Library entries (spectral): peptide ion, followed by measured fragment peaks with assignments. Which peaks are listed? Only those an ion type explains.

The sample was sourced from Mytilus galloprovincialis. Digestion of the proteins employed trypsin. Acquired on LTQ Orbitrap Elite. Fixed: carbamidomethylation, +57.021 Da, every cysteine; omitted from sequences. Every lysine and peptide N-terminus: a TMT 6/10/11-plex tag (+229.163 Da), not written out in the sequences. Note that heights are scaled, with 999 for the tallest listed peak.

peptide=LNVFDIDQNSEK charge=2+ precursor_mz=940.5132
- 120.081=17 <immonium F>
- 230.170=999 <whole tag>
- 315.259=226 <a1>
- 343.254=253 <b1>
- 362.171=19 <int VFD>
- 376.276=160 <y1>
- 429.302=76 <a2>
- 457.297=426 <b2>
- 476.216=25 <int NVFD>
- 487.309=14 <y2-18>
- 505.319=74 <y2>
- 528.370=220 <a3>
- 556.365=161 <b3>
- 574.340=12 <y3-18>
- 592.351=104 <y3>
- 675.438=42 <a4>
- 689.366=13 <y4-17>
- 703.433=96 <b4>
- 706.392=94 <y4>
- 801.432=15 <b5-17>
- 817.423=42 <y5-17>
- 818.462=416 <b5>
- 834.452=92 <y5>
- 903.547=22 <a6>
- 931.543=34 <b6>
- 949.482=77 <y6>
- 1045.541=16 <y7-17>
- 1046.568=137 <b7>
- 1062.558=81 <y7>
- 1174.626=37 <b8>
- 1177.574=27 <y8>
- 1288.655=15 <b9>
- 1324.652=45 <y9>
- 1423.717=22 <y10>
How sure: 99%

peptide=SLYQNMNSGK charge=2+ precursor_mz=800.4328
- 136.076=168 <immonium Y>
- 230.170=999 <whole tag>
- 289.207=251 <a1>
- 317.202=553 <b1>
- 376.277=121 <y1>
- 402.290=226 <a2>
- 406.173=64 <int YQN>
- 430.287=515 <b2>
- 433.298=135 <y2>
- 520.330=63 <y3>
- 565.355=219 <a3>
- 593.350=192 <b3>
- 634.372=134 <y4>
- 693.414=122 <a4>
- 721.407=192 <b4>
- 835.448=212 <b5>
- 879.452=195 <y6>
- 1007.510=107 <y7>
How sure: 99%

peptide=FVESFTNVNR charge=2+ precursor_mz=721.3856
- 112.087=50 <immonium R-17>
- 120.081=337 <immonium F>
- 158.093=84 <y1-17>
- 175.119=386 <y1>
- 230.170=999 <whole tag>
- 272.135=196 <y2-17>
- 289.163=77 <y2>
- 298.139=55 <int VES-18>
- 316.150=44 <int VES>
- 318.145=50 <int SFT-18>
- 336.155=39 <int SFT>
- 349.244=271 <a1>
- 371.203=40 <y3-17>
- 377.239=331 <b1>
- 388.230=53 <y3>
- 448.311=66 <a2>
- 476.306=168 <b2>
- 485.246=78 <y4-17>
- 502.273=44 <y4>
- 577.355=49 <a3>
- 603.320=39 <y5>
- 605.349=280 <b3>
- 664.388=54 <a4>
- 674.371=107 <b4-18>
- 692.382=408 <b4>
- 750.391=64 <y6>
- 811.455=124 <a5>
- 837.421=189 <y7>
- 839.450=167 <b5>
- 922.490=45 <b6-18>
- 940.498=120 <b6>
- 966.464=107 <y8>
- 1054.539=69 <b7>
- 1065.533=177 <y9>
- 1441.757=93 <prec>
How sure: 99%

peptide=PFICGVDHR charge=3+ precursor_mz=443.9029
- 110.071=381 <immonium H>
- 112.087=54 <immonium R-17>
- 120.081=127 <immonium F>
- 133.043=239 <immonium C(cam)>
- 158.093=66 <y1-17>
- 175.119=401 <y1>
- 230.171=999 <whole tag>
- 294.168=56 <y2-18>
- 295.152=105 <y2-17>
- 312.178=950 <y2>
- 327.224=89 <b1>
- 427.206=55 <y3>
- 446.297=670 <a2>
- 474.291=996 <b2>
- 559.380=179 <a3>
- 583.293=156 <y5>
- 587.371=123 <b3>
- 743.326=130 <y6>
How sure: 99%

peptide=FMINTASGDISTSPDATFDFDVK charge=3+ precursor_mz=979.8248
- 230.170=999 <whole tag>
- 376.276=606 <y1>
- 377.239=183 <b1>
- 475.345=395 <y2>
- 508.277=431 <b2>
- 590.368=230 <y3>
- 593.358=119 <a3>
- 621.360=393 <b3>
- 735.406=474 <b4>
- 836.449=252 <b5>
- 852.460=140 <y5>
- 907.495=262 <b6>
- 1166.561=336 <b9>
How sure: 99%

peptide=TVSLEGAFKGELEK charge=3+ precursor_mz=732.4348
- 120.081=43 <immonium F>
- 230.170=999 <whole tag>
- 303.222=121 <a1>
- 331.217=247 <b1>
- 376.275=214 <y1>
- 402.291=78 <a2>
- 430.285=125 <b2>
- 487.306=30 <y2-18>
- 505.317=71 <y2>
- 517.317=204 <b3>
- 602.405=36 <a4>
- 618.403=100 <y3>
- 630.402=66 <b4>
- 718.922=28 <y9^2>
- 747.439=28 <y4>
- 759.444=130 <b5>
- 804.466=219 <y5>
- 816.466=139 <b6>
- 887.505=114 <b7>
- 1034.564=54 <b8>
- 1391.817=34 <b9>
How sure: 99%